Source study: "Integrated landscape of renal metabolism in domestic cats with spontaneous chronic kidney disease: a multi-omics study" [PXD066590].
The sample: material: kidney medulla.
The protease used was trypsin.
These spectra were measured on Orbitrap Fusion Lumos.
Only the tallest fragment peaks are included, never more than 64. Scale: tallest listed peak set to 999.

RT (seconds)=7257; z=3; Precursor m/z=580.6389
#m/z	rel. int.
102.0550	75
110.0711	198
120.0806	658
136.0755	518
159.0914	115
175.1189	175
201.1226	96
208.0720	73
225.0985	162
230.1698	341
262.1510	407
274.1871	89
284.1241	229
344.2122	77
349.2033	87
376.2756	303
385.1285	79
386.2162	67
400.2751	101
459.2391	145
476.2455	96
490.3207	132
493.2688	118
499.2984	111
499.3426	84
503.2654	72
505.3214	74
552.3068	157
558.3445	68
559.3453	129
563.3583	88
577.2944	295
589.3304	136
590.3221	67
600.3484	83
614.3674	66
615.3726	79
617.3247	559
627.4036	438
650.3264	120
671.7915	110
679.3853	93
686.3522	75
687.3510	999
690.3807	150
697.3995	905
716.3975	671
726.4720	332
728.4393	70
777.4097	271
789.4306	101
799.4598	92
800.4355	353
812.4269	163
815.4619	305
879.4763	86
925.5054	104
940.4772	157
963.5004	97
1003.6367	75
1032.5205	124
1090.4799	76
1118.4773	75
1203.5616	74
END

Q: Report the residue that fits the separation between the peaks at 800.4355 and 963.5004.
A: The step is 163.0649; tyrosine (Y) has residue mass 163.0633 and matches it.

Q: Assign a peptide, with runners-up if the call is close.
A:
  [TMT6plex]-NDIDIYSLTVDSR (confidence 99%)

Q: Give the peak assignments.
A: 175.1189 y1, 262.1510 y2, 476.2455 y4, 577.2944 y5, 690.3807 y6, 777.4097 y7, 940.4772 y8, 344.2122 b1, 459.2391 b2, 687.3510 b4, 800.4355 b5, 963.5004 b6, 1032.5205 b7-H2O, 136.0755 imm Y, 230.1698 tag ion
Likely interfering peptide: [TMT6plex]-GGSWVVIDPTINPR (3+), giving 386.2162 y3, 499.2984 y4, 600.3484 y5, 617.3247 b4, 697.3995 y6, 716.3975 b5, 812.4269 y7, 815.4619 b6, 925.5054 y8